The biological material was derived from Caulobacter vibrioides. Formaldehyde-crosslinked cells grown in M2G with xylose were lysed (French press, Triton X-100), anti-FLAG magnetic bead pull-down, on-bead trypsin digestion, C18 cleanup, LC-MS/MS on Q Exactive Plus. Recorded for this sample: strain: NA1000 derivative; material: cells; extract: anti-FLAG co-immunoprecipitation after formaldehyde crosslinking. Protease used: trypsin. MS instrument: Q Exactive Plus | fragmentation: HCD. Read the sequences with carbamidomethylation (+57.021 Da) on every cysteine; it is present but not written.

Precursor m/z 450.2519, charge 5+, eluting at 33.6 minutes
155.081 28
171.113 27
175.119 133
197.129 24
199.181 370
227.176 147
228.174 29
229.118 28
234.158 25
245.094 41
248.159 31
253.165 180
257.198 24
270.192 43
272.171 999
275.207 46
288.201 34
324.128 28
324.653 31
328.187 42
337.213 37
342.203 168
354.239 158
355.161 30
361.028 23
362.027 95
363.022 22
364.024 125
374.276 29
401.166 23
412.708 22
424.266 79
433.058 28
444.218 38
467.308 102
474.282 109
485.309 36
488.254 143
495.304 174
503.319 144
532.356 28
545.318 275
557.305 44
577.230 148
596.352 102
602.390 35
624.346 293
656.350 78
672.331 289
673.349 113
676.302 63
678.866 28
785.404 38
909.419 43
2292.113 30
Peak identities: 275.207 = y2; 374.276 = y3; 503.319 = y4; 602.390 = y5; 678.866 = y12^2; 270.192 = b2; 424.266 = b4; 495.304 = b5; 624.346 = b6; 257.198 = y2-18; 485.309 = y4-18; 253.165 = b2-17; 175.119 = b3-18^2; 467.308 = a5; 596.352 = a6; 324.128 = int(DAH); 328.187 = int(VEV); 355.161 = int(PGAE)
Match: LRPGAEIGPDAHIGNFVEVKK
Confidence: 90%
Alternative assignments: n/a
Formula: C101H163N29O29; Precursor error: +2.7 ppm; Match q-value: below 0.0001; Species: Caulobacter vibrioides; Measured neutral mass: 2246.223 Da; Stretches of unproven order: L1-R2, P3-G4, I7-P9, D10-F16
Probable co-eluting peptide: LLDLGDPR, charge 2, m/z 449.75; its peaks: 227.176 = b2; 272.171 = y2; 342.203 = b3; 444.218 = y4; 557.305 = y5; 672.331 = y6